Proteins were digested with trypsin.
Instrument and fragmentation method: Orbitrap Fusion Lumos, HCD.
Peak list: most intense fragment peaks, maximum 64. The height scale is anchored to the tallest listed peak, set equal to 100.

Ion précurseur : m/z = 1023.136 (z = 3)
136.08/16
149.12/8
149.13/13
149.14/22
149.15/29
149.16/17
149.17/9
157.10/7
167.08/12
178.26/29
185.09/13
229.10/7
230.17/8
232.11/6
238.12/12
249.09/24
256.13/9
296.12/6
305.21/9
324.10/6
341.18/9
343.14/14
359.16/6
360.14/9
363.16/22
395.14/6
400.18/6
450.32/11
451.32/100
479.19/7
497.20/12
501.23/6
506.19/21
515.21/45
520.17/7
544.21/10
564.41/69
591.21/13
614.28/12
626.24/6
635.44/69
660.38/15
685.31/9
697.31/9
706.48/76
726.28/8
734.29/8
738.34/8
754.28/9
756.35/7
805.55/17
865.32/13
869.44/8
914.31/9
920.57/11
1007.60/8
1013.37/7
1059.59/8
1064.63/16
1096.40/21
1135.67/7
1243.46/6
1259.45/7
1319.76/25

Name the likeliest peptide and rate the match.
1. M[Oxidation]TEQPMMC[Carbamidomethyl]AYC[Carbamidomethyl]VTEPSAGSDVAAIK[TMTpro] - 98%

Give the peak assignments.
451.32: y1; 564.41: y2; 635.44: y3; 706.48: y4; 805.55: y5; 920.57: y6; 1007.60: y7; 1064.63: y8; 1135.67: y9; 1319.76: y11; 660.38: y11^2; 249.09: b2; 506.19: b4; 734.29: b6; 865.32: b7; 1096.40: b9; 1259.45: b10; 185.09: b2-CH4SO; 229.10: internal PM; 238.12: internal PSA-H2O; 256.13: internal PSA; 324.10: internal YC[Carbamidomethyl]; 359.16: internal TEQ; 360.14: internal PMM; 395.14: internal C[Carbamidomethyl]AY; 400.18: internal PSAGS; 515.21: internal PSAGSD; 520.17: internal PMMC[Carbamidomethyl]; 591.21: internal PMMC[Carbamidomethyl]A; 754.28: internal PMMC[Carbamidomethyl]AY; 136.08: imm(Y); 305.21: whole tag

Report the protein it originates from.
Medium-chain specific acyl-CoA dehydrogenase, mitochondrial (Acadm, P45952), residues 149 to 173.

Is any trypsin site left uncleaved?
No missed sites.